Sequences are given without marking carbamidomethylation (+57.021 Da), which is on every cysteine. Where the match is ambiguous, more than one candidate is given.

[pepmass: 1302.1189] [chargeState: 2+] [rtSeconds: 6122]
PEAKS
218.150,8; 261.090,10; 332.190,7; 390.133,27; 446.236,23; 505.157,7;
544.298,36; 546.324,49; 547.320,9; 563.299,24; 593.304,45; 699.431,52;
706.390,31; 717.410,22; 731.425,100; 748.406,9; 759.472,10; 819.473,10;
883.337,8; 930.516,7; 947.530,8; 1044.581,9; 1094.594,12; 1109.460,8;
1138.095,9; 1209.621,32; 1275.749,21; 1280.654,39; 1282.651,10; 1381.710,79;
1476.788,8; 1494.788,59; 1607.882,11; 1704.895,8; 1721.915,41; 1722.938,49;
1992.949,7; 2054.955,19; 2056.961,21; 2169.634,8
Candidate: MEEYDDVNLLTADFQLLFNNAK - confident, 99%
Calculated monoisotopic mass: 2602.2261 Da
Source protein: Protein polybromo-1 (PBRM1, Q86U86)
Location: 103-124
Neutral mass: 2602.223 Da
Stretches of unproven order: M1-E2, Y4-V7, A21-K22
Fragment ions: [(218.150, "y2+"), (261.090, "b2+"), (332.190, "y3+"), (390.133, "b3+"), (446.236, "y4+"), (593.304, "y5+"), (706.390, "y6+"), (819.473, "y7+"), (930.516, "y8-NH3+"), (947.530, "y8+"), (1094.594, "y9+"), (1109.460, "b9+"), (1209.621, "y10+"), (1280.654, "y11+"), (1381.710, "y12+"), (1476.788, "y13-H2O+"), (1494.788, "y13+"), (1607.882, "y14+"), (1704.895, "y15-NH3+"), (1721.915, "y15+"), (1992.949, "b17-H2O+")]

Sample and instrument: Taxon: Homo sapiens. Conditions of this sample: strain: U2OS; treatment: hydroxyurea; time: 2 h; extract: His10-SUMO-2 conjugate purification (denaturing). The protein sample was treated with trypsin for digestion. MS/MS fragmentation: HCD.